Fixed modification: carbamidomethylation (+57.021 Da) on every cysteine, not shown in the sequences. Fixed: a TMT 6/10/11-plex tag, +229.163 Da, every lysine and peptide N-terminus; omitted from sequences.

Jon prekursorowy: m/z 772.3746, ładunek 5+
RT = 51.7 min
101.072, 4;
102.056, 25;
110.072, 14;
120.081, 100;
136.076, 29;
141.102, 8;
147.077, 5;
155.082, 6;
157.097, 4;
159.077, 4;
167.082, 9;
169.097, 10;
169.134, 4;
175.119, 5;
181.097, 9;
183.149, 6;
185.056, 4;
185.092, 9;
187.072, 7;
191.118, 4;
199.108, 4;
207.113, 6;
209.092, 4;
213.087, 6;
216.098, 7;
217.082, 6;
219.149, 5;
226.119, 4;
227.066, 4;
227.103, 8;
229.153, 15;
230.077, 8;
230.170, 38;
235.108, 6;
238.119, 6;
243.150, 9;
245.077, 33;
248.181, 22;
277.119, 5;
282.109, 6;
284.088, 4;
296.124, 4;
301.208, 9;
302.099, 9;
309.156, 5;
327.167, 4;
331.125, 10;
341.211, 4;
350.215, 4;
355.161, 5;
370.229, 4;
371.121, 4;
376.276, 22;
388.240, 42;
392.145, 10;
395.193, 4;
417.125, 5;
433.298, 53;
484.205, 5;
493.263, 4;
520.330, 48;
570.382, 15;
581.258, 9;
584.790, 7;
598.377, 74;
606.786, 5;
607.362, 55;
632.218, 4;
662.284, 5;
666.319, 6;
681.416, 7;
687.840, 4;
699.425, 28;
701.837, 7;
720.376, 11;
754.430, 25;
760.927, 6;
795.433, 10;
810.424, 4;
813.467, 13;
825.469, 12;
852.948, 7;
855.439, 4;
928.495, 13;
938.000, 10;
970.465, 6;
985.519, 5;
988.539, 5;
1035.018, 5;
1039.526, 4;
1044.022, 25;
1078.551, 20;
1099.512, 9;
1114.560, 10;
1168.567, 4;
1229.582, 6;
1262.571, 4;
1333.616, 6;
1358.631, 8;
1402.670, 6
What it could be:
  ASPITNDGEDEFVPS(ph)DGLDKDEYAFSSGK, very high
Modifications: phosphorylation on S15 | Intensity explained: 71% | Bond coverage: 20 of 28 | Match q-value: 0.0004 | Organism: Mus musculus | Residues whose order the peaks leave open: P3-I4, F12-D16, G17-L18, K20-E22
Interpreted peaks: 102.056 imm. E | 120.081 imm. F | 136.076 imm. Y | 157.097 int. SP-CO | 159.077 int. GE-CO | 167.082 int. SP-H2O | 185.092 int. SP | 187.072 int. GE | 207.113 int. YA-CO | 216.098 int. TN | 217.082 int. ED-CO | 227.066 int. ED-H2O | 230.077 int. ND | 230.170 tag ion | 235.108 int. YA | 245.077 int. ED | 277.119 int. EF | 284.088 int. DGE-H2O | 301.208 b1 | 302.099 int. DGE | 331.125 int. TND | 370.229 b2-H2O | 376.276 y1 | 388.240 b2 | 392.145 int. DEF | 417.125 int. DGED | 433.298 y2 | 520.330 y3 | 570.382 a4 | 598.377 b4 | 607.362 y4 | 681.416 b5-H2O | 699.425 b5 | 754.430 y5 | 795.433 y10++ | 813.467 b6 | 825.469 y6 | 852.948 y11++ | 928.495 b7 | 938.000 y13++ | 985.519 b8 | 988.539 y7 | 1078.551 y16-H3PO4++ | 1114.560 b9 | 1168.567 y17-NH3++ | 1229.582 b10 | 1358.631 b11

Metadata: organism=Mus musculus. The sample: method: TMT labelled, phosphopeptide enrichment, LC-MS/MS. The enzyme used for digestion was trypsin. Fragmentation mode: HCD.